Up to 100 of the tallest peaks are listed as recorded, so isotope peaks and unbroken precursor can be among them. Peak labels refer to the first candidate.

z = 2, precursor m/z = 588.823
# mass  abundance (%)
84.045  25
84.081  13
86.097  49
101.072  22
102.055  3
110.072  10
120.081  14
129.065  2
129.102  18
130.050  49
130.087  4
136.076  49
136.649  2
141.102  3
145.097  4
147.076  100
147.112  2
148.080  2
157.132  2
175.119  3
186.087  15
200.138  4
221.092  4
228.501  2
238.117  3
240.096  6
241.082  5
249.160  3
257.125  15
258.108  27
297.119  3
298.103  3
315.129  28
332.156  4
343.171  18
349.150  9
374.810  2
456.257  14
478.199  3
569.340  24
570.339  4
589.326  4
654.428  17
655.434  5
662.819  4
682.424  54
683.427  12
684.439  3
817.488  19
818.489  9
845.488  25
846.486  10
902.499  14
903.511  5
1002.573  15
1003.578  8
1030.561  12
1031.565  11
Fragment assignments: 147.08: y(1) +Q; 332.16: y(3) +GQ; 343.17: b(3) +RAD; 456.26: b(4) +I; 569.34: b(5) +L; 682.42: b(6) +L; 845.49: b(7) +Y; 1030.56: b(9) +GQ; 129.07: y(1)-H2O; 130.05: y(1)-NH3; 257.13: y(2)-H2O; 258.11: y(2)-NH3; 315.13: y(3)-NH3; 654.43: a(6); 817.49: a(7); 1002.57: a(9); 186.09: GQ internal; 221.09: YG internal; 349.15: YGQ internal; 84.05: imm Q-NH3; 86.10: imm L/I; 101.07: imm Q; 136.08: imm Y; 148.08: y(1) 13C; 570.34: b(5) 13C; 655.43: a(6) 13C; 683.43: b(6) 13C; 818.49: a(7) 13C; 846.49: b(7) 13C; 1003.58: a(9) 13C; 1031.57: b(9) 13C
Interpretation: RADILLYGQQ [99%]
Mods: none
Molecular formula: C52H85N15O16
Intensity explained: 82%
Backbone bonds with an ion: 6 of 9
Source protein: Soluble lytic murein transglycosylase SdpA (sdpA, A0A0H3C7P1)
Neutral mass: 1175.631 Da
Cleavage: one end was not made by the enzyme
Residues the ladder does not order: R1-D3, G8-Q9

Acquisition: Derived from Caulobacter vibrioides. Recorded for this sample: strain: NA1000 derivative; material: cells; extract: anti-FLAG co-immunoprecipitation after formaldehyde crosslinking. Protease used: trypsin. Instrument: Q Exactive Plus; fragmentation: HCD.